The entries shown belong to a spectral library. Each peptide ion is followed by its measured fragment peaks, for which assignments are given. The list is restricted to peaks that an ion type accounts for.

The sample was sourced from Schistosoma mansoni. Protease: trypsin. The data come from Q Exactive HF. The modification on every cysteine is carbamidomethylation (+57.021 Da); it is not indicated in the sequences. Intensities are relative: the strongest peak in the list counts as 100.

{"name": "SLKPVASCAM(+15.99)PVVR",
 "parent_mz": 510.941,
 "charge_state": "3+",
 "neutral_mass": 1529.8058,
 "msms": {"112.087": [3, "immonium R-NH3"],"133.042": [8, "immonium C(cam)"],"173.128": [16, "a_2"],"175.118": [22, "y_1"],"201.123": [12, "b_2"],"257.160": [3, "y_2-NH3"],"268.165": [7, "internal PVA"],"274.188": [3, "y_2"],"373.254": [4, "y_3"],"453.282": [8, "y_4-NH3"],"470.308": [100, "y_4"],"525.341": [3, "b_5"],"553.344": [8, "y_5-CH4SO"],"596.378": [5, "b_6"],"617.345": [12, "y_5"],"624.381": [23, "y_6-CH4SO"],"688.381": [11, "y_6"],"843.436": [3, "b_8"],"914.469": [3, "b_9"]}}
Conf.: 99%

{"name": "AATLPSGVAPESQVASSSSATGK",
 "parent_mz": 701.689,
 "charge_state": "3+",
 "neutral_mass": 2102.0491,
 "msms": {"147.111": [6, "y_1"],"187.144": [4, "internal TL-CO"],"199.107": [9, "internal PE-CO"],"200.139": [16, "internal QV-CO"],"204.134": [7, "y_2"],"215.138": [4, "internal TL"],"216.097": [7, "internal SQ"],"226.118": [35, "b_3-H2O"],"227.102": [10, "internal PE"],"228.134": [17, "internal QV"],"242.113": [6, "internal PSG"],"244.128": [36, "b_3"],"305.181": [16, "y_3"],"314.133": [4, "internal PES"],"329.217": [5, "a_4"],"339.201": [15, "b_4-H2O"],"341.181": [14, "internal PSGV"],"357.211": [5, "b_4"],"376.218": [8, "y_4"],"412.218": [20, "internal PSGVA"],"442.192": [9, "internal PESQ"],"463.251": [7, "y_5"],"541.260": [5, "internal PESQV"],"550.282": [14, "y_6"],"637.314": [23, "y_7"],"679.377": [12, "b_8-H2O"],"697.390": [7, "b_8"],"706.335": [4, "y_8-H2O"],"724.345": [64, "y_8"],"750.413": [13, "b_9-H2O"],"768.425": [9, "b_9"],"777.372": [10, "y_9-H2O"],"795.382": [100, "y_9"],"894.450": [35, "y_10"],"994.515": [4, "b_11"],"1022.511": [4, "y_11"],"1109.540": [12, "y_12"],"1191.594": [7, "b_13-H2O"],"1209.606": [6, "b_13"],"1318.616": [5, "y_14-NH3"],"1335.634": [34, "y_14"]}}
Conf.: 99%

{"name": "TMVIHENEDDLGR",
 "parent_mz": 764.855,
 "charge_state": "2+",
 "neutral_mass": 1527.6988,
 "msms": {"110.071": [17, "immonium H"],"158.092": [2, "y_1-NH3"],"175.119": [10, "y_1"],"205.100": [22, "a_2"],"215.114": [1, "y_2-NH3"],"223.156": [2, "internal IH-CO"],"232.140": [2, "y_2"],"233.095": [47, "b_2"],"239.114": [2, "internal HE-CO"],"251.150": [5, "internal IH"],"267.109": [7, "internal HE"],"332.163": [25, "b_3"],"345.224": [29, "y_3"],"460.250": [13, "y_4"],"554.311": [3, "a_5"],"564.299": [1, "b_5-H2O"],"575.281": [3, "y_5"],"582.309": [5, "b_5"],"599.279": [3, "y_10²⁺"],"648.813": [1, "y_11²⁺"],"704.324": [5, "y_6"],"711.350": [4, "b_6"],"801.338": [2, "y_7-NH3"],"818.364": [35, "y_7"],"929.394": [12, "y_8-H2O"],"947.404": [54, "y_8"],"1067.444": [3, "y_9-NH3"],"1084.464": [100, "y_9"],"1180.533": [2, "y_10-NH3"],"1184.486": [3, "b_10"],"1197.545": [37, "y_10"],"1296.612": [16, "y_11"]}}
Conf.: 99%

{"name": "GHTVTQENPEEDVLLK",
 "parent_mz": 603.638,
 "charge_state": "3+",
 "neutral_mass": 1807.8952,
 "msms": {"129.102": [22, "y_1-H2O"],"130.086": [14, "y_1-NH3"],"147.113": [24, "y_1"],"167.092": [5, "a_2"],"173.128": [18, "internal TV-CO"],"187.144": [16, "y_3²⁺"],"195.087": [24, "b_2"],"199.107": [12, "internal PE-CO"],"201.123": [7, "internal TV"],"227.102": [16, "internal PE"],"230.113": [7, "internal TQ"],"260.196": [16, "y_2"],"278.124": [8, "b_3-H2O"],"296.134": [23, "b_3"],"328.187": [6, "internal DVL"],"344.144": [7, "internal EDV"],"356.145": [12, "internal PEE"],"373.281": [14, "y_3"],"377.193": [14, "b_4-H2O"],"395.204": [12, "b_4"],"471.171": [28, "internal PEED"],"471.758": [6, "y_8²⁺"],"472.349": [8, "y_4"],"478.240": [38, "b_5-H2O"],"496.251": [19, "b_5"],"570.240": [14, "internal PEEDV"],"606.298": [7, "b_6-H2O"],"624.308": [13, "b_6"],"683.326": [19, "internal PEEDVL"],"716.417": [34, "y_6"],"735.341": [7, "b_7-H2O"],"753.352": [25, "b_7"],"827.451": [30, "y_7-H2O"],"845.459": [40, "y_7"],"867.395": [6, "b_8"],"942.510": [100, "y_8"]}}
Conf.: 99%